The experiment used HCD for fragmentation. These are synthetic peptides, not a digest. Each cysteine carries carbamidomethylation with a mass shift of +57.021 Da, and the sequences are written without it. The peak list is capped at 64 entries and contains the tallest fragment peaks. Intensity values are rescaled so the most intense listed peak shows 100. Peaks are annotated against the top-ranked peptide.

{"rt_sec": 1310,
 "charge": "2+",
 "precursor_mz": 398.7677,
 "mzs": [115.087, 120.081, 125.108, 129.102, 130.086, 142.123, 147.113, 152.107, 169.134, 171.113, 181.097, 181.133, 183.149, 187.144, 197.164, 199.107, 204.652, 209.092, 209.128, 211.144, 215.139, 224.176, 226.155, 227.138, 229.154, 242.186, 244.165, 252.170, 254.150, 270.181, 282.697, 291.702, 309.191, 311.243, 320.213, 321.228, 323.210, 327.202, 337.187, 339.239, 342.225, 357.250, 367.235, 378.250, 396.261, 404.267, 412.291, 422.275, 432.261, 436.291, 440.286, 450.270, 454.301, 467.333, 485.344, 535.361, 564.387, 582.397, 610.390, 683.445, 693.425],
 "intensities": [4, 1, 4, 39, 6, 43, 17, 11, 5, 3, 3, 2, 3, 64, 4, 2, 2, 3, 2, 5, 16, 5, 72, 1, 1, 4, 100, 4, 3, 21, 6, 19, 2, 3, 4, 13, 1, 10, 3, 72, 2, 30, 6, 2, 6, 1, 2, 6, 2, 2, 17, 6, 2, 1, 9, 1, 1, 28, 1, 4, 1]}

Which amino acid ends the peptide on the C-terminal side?
Lysine [K].

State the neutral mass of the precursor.
In daltons, 795.521, from (m/z − 1.00728) × 2.

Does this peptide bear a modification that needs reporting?
None to report.

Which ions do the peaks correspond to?
147.113 [y1], 244.165 [y2], 357.250 [y3], 485.344 [y4], 582.397 [y5], 291.702 [y5 2+], 683.445 [y6], 342.225 [y6 2+], 215.139 [b2], 440.286 [b4], 129.102 [y1-H2O], 130.086 [y1-NH3], 226.155 [y2-H2O], 227.138 [y2-NH3], 339.239 [y3-H2O], 467.333 [y4-H2O], 422.275 [b4-H2O], 535.361 [b5-H2O], 187.144 [a2], 412.291 [a4], 171.113 [int(TP-CO)], 181.097 [int(TP-H2O)], 183.149 [int(LP-CO)], 199.107 [int(TP)], 211.144 [int(LP)], 242.186 [int(KL)], 309.191 [int(TPK-H2O)], 327.202 [int(TPK)], 436.291 [int(PKLP)]

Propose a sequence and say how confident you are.
ITPKLPK
Conf.: very high, 99%
Competing matches: nothing close

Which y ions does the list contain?
y1, y2, y3, y4, y5 and y6.